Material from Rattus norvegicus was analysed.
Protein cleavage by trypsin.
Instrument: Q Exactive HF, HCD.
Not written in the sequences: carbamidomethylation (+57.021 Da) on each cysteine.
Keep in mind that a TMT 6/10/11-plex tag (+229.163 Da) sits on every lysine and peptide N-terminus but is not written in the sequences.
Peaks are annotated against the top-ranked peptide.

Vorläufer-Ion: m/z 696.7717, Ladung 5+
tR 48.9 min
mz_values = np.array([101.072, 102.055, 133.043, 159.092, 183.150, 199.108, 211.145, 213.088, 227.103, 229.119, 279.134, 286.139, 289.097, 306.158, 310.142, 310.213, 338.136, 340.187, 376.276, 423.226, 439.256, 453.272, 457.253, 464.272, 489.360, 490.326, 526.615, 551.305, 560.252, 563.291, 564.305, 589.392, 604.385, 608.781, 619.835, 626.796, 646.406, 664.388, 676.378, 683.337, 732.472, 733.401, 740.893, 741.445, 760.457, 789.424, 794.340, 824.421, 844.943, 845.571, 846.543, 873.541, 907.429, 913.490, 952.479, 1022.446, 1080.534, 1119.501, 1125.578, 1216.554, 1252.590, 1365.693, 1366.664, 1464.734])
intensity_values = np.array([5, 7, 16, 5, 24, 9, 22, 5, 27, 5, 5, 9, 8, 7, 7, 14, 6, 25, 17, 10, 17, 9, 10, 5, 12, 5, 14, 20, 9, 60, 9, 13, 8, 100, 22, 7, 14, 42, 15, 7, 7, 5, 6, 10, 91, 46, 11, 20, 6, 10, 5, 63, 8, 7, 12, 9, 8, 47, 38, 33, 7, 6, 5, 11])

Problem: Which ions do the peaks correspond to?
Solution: 101.072 -> immonium Q; 102.055 -> immonium E; 133.043 -> immonium C(cam); 286.139 -> int(N(deam)GI); 310.213 -> int(IVP); 340.187 -> int(PEI); 376.276 -> y1; 439.256 -> int(PIVE); 453.272 -> int(PEIL); 457.253 -> y6²⁺; 464.272 -> b2; 489.360 -> y2; 526.615 -> y12³⁺; 551.305 -> b3; 563.291 -> y8²⁺; 604.385 -> y3; 619.835 -> y9²⁺; 664.388 -> b4; 676.378 -> y10²⁺; 740.893 -> y11²⁺; 741.445 -> y4; 789.424 -> y12²⁺; 824.421 -> b5; 844.943 -> y13-H2O²⁺; 913.490 -> y6; 952.479 -> b6; 1080.534 -> b7; 1125.578 -> y8; 1252.590 -> b9; 1365.693 -> b10; 1464.734 -> b11

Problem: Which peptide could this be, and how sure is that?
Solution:
1) YASICQQN(deam)GIVPIVEPEILPDGDHDLK (very likely, 95%)

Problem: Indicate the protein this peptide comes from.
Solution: Fructose-bisphosphate aldolase C (Aldoc, P09117), residues 174 to 200 (other genes whose proteins hold it: 2).

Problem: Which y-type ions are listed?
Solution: y1, y2, y3, y4, y6, y8, y9, y10, y11 and y12.